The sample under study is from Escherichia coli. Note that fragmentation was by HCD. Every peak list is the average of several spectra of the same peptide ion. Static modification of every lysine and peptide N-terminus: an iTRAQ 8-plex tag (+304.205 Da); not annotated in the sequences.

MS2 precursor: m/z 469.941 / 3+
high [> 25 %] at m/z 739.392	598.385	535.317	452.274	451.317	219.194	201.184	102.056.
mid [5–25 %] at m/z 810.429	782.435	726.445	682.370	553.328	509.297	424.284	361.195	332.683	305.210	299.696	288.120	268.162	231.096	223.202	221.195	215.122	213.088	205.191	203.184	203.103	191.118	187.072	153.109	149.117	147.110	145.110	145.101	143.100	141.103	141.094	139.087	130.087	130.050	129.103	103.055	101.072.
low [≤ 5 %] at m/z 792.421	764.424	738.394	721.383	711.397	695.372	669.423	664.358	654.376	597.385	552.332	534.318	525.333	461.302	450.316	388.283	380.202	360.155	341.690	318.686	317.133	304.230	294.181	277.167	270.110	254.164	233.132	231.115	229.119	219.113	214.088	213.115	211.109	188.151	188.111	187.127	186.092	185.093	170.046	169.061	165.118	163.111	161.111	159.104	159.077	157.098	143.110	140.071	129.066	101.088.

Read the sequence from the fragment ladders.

The precursor sits at m/z 469.941 with charge 3+, so the neutral mass is 1406.801 Da.

y ladder, read from the C-terminal end, beginning with water plus a proton (19.018):
y1 451.317: +432.299 = K(+304.21)
y2 598.385: +147.068 = F
y3 669.423: +71.038 = A
y4 726.445: +57.022 = G
Intact peptide (MH+) less the final y ion: 681.36 = unidentified residues

From a start of one proton (1.007), the b ions read from the N-terminal end:
b2 553.328: +552.321 = a gap, perhaps F + T, after taking off the terminal +304.21
b3 682.370: +129.042 = E
b4 739.392: +57.022 = G
b5 810.429: +71.037 = A
From the last b ion up to MH+ less water: 579.37 = a gap, perhaps F + K(+304.21)

So far the sequence reads [gap 552.321]EGAFK, with masses in place of the unread parts.

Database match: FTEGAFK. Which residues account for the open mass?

552.321 = (itraq8)-FT (calculated 552.321)
Calculated mass 1406.802 Da; observed 1406.801 Da.

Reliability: high
Peak identities:
  101.072 GA-28 internal
  102.056 immonium E
  129.066 GA internal
  159.077 EG-28 internal
  169.061 EG-18 internal
  187.072 EG internal
  191.118 AF-28 internal
  203.103 TE-28 internal
  213.088 TE-18 internal
  214.088 TE-18 internal M+1
  219.113 AF internal
  231.096 TE internal
  270.110 TEG-18 internal
  288.120 TEG internal
  299.696 y2^2
  305.210 intact tag
  424.284 a1
  451.317 y1
  525.333 a2
  535.317 b2-18
  553.328 b2
  598.385 y2
  654.376 a3
  664.358 b3-18
  669.423 y3
  682.370 b3
  711.397 a4
  721.383 b4-18
  726.445 y4
  739.392 b4
  782.435 a5
  792.421 b5-18
  810.429 b5